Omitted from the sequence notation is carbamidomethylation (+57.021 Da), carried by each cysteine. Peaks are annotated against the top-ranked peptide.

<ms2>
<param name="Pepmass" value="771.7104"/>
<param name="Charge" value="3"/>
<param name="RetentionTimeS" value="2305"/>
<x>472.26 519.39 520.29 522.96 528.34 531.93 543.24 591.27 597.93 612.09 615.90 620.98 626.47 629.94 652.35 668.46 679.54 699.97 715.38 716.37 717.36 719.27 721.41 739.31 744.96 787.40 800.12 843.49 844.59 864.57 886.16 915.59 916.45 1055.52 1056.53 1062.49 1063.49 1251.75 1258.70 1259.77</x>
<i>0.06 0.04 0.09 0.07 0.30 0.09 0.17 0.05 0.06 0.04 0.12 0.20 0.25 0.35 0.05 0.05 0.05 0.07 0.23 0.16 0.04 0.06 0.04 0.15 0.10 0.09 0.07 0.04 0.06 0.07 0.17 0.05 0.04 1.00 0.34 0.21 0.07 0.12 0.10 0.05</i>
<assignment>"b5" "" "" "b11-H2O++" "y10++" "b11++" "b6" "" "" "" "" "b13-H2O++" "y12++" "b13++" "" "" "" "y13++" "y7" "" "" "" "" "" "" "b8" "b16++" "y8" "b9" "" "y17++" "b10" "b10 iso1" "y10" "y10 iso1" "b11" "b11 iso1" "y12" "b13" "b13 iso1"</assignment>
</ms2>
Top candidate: KQSGAAPFGAM[Oxidation]PVPDQPPSASEK
How sure: strong, 90%
Molecular formula: C100H157N27O34S; Precursor mass error: -0.6 ppm; Share of listed intensity explained: 78%; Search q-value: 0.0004; Protein's organism: Rattus norvegicus; Observed mass: 2312.109 Da; Order not fixed by the main ion series: K1-A5, P7-F8, P12-V13, P14-D15, P17-K23

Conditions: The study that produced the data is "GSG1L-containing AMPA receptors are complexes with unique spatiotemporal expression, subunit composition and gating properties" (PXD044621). Organism(s): Rattus norvegicus. Digestion protease: trypsin. Instrument used: LTQ Orbitrap Elite. Expect fragment mass errors of up to 0.5 m/z.